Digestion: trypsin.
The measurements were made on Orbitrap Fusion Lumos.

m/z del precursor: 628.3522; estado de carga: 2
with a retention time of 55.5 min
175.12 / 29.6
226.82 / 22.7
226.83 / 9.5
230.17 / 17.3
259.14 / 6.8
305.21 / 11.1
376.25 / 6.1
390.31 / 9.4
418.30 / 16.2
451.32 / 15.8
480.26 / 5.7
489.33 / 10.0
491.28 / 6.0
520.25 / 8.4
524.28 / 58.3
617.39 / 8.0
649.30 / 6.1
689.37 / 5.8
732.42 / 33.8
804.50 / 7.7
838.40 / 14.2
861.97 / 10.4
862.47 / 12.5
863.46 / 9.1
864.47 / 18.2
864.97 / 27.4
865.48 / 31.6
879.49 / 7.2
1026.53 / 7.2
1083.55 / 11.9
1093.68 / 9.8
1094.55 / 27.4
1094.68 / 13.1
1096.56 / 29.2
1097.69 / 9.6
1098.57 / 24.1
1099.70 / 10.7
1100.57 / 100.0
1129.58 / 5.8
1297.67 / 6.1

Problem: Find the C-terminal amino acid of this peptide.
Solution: Arginine [R].

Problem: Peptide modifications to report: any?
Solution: Yes (a TMTpro tag on the N-terminus).

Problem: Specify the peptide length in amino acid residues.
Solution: Peptide length = 9 residues.

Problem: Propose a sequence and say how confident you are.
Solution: [TMTpro]-LAAGDFTTR
Estimated confidence: 0.99

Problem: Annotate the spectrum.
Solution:
* 175.12 = y1
* 524.28 = y4
* 838.40 = y8
* 418.30 = b1
* 489.33 = b2
* 617.39 = b4
* 732.42 = b5
* 879.49 = b6
* 259.14 = y2-NH3
* 390.31 = a1
* 305.21 = intact tag